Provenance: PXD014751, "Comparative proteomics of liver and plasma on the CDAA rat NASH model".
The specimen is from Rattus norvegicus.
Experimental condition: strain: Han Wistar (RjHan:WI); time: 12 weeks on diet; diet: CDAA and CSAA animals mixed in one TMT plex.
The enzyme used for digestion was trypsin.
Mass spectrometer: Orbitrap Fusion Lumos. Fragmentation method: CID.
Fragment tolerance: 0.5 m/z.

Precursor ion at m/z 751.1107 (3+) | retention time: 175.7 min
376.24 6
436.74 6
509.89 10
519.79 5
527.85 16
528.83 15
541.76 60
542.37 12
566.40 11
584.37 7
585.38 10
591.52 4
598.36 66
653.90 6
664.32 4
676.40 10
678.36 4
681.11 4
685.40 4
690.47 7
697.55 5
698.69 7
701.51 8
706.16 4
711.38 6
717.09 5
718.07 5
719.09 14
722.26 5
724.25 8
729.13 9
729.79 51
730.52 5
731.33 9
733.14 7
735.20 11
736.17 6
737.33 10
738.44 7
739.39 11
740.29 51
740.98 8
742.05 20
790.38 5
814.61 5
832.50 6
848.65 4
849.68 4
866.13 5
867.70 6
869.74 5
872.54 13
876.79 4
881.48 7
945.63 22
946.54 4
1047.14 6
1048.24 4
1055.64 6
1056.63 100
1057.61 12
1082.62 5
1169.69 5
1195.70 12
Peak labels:
  376.24 y1
  676.40 y4
  872.54 y6
  1056.63 y8
  1169.69 y9
  585.38 y9²⁺
  653.90 y10²⁺
  731.33 b4
  832.50 b5
  945.63 b6
  1082.62 b7
  541.76 b7²⁺
  1195.70 b8
  598.36 b8²⁺
  690.47 b10²⁺
  739.39 b11²⁺
  729.79 b11-H2O²⁺
  946.54 b6 iso1
  1057.61 y8 iso1
Putative IDs:
* [TMT6plex]-LQM[Oxidation]ITIHLPSPVTAQK[TMT6plex] | 99%
Modified residues: a TMT 6/10/11-plex tag on the N-terminus, oxidation on M3 and a TMT 6/10/11-plex tag on K16; Molecular formula: C96[13C]8H177N23[15N]2O27S; Mass error: -3.2 ppm; Bonds covered: 9 of 15; Source protein: Elongation factor 2 (Eef2, P05197); Position in protein: 351-366; Precursor neutral mass: 2250.310 Da; Specificity: one end was not made by the enzyme